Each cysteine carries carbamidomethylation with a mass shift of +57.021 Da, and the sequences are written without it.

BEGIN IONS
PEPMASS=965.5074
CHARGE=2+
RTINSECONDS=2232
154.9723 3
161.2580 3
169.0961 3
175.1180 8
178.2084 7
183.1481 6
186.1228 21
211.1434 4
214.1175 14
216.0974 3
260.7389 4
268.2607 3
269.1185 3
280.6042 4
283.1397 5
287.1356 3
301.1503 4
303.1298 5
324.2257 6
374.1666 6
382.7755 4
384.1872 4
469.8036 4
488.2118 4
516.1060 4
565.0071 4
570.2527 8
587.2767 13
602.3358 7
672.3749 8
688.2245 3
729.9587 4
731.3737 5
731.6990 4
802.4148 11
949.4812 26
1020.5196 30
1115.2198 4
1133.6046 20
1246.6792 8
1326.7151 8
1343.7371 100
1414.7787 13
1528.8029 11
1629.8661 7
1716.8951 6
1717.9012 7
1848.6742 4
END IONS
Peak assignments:
mz,ion
175.1180,y1 +R
602.3358,y5
731.3737,y6 +E
802.4148,y7 +A
949.4812,y8 +F
1020.5196,y9 +A
1133.6046,y10 +L
1246.6792,y11 +L
1343.7371,y12 +P
672.3749,y12^2+
1414.7787,y13 +A
1629.8661,y15 +TN
1716.8951,y16 +S
214.1175,b2 +NV
301.1503,b3 +S
587.2767,b6 +TNA
1326.7151,y12-17
283.1397,b3-18
384.1872,b4-18
570.2527,b6-17
186.1228,a2
169.0961,internal AP
183.1481,internal PL-28
211.1434,internal PL
216.0974,internal TN
287.1356,internal TNA
303.1298,internal STN
324.2257,internal PLL
374.1666,internal STNA
1717.9012,y16 M+1
Sequence: NVSTNAPLLAFAENQGKR
Reliability: confident
Modifications: none | Calculated monoisotopic mass: 1929.0068 Da | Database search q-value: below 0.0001 | Source protein: VWA domain-containing protein (Fjoh_2888, A5FFW1) | Location: 437-454 | Protein's organism: Flavobacterium johnsoniae | Stretches of unproven order: N1-V2, T4-N5, N14-K17

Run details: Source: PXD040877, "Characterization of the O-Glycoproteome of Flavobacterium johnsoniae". Origin (species): Flavobacterium johnsoniae UW101. Experimental condition: strain: UW101; extract: SDS-PAGE gel bands, trypsin digest. Digestion enzyme: trypsin. MS instrument: Orbitrap Fusion Lumos.